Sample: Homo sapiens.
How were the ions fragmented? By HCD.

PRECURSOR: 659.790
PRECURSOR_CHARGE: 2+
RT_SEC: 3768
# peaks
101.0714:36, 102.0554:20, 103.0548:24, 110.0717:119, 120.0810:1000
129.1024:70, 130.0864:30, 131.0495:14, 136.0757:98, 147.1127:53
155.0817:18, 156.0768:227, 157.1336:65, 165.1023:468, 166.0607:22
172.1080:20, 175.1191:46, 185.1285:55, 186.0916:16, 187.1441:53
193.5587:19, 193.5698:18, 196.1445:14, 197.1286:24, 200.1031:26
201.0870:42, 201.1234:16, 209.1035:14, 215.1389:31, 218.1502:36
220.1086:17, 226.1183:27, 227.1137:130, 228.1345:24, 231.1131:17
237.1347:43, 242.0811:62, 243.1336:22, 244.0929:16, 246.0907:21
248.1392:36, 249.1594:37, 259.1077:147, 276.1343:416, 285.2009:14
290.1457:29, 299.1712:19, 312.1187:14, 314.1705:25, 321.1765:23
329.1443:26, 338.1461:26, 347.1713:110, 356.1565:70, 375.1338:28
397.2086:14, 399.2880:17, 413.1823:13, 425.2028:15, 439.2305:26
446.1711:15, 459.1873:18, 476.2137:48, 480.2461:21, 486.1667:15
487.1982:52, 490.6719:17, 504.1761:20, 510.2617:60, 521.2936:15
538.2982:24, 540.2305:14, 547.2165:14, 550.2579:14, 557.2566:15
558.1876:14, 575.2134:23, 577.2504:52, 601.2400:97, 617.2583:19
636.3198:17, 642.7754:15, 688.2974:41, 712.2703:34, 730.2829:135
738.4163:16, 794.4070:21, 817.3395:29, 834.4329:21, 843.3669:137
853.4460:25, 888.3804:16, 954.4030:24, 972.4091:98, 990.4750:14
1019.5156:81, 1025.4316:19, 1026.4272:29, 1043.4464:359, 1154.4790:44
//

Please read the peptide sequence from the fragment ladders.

The uncharged mass of the precursor at m/z 659.790 (2+) is 1317.565 Da.

Take water plus a proton (19.018) as the start and read the y series from the C-terminus:
y1 156.0768: +137.0590 = H
y2 227.1137: +71.0369 = A
y3 356.1565: +129.0428 = E
y4 487.1982: +131.0417 = M
y5 601.2400: +114.0418 = N
y6 730.2829: +129.0429 = E
y7 843.3669: +113.0840 = L/I
y8 972.4091: +129.0422 = E
y9 1043.4464: +71.0373 = A
Step from the last y ion to MH+: 275.13 = a gap consistent with F + Q, or K + M(+15.99)

b ladder, starting at 1.007 for a proton, read from the N-terminus:
b2 276.1343: +275.1270 = a gap consistent with F + Q, or K + M(+15.99)
b3 347.1713: +71.0370 = A
b4 476.2137: +129.0424 = E

What the steps support is <275.1270>AELENMEAH; they leave the rest open. I and L are not distinguished.

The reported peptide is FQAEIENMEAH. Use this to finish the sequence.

275.1270 = FQ (calculated 275.127)
Whole peptide: calculated 1317.566 Da, measured 1317.565.

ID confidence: 0.99
Assigned peaks: 156.0768 y1 | 227.1137 y2 | 356.1565 y3 | 487.1982 y4 | 601.2400 y5 | 730.2829 y6 | 843.3669 y7 | 972.4091 y8 | 1043.4464 y9 | 276.1343 b2 | 347.1713 b3 | 476.2137 b4 | 209.1035 y2-H2O | 338.1461 y3-H2O | 712.2703 y6-H2O | 413.1823 y7-H2O²⁺ | 954.4030 y8-H2O | 1025.4316 y9-H2O | 1026.4272 y9-NH3 | 1154.4790 y10-NH3 | 577.2504 y10-H2O²⁺ | 259.1077 b2-NH3 | 459.1873 b4-NH3 | 248.1392 a2 | 172.1080 int QA-CO | 200.1031 int QA | 201.0870 int AE | 215.1389 int EI-CO | 243.1336 int EI | 244.0929 int EN | 246.0907 int NM | 314.1705 int AEI | 329.1443 int QAE | 375.1338 int ENM | 446.1711 int NMEA | 504.1761 int ENME | 101.0714 Q immonium | 102.0554 E immonium | 110.0717 H immonium | 120.0810 F immonium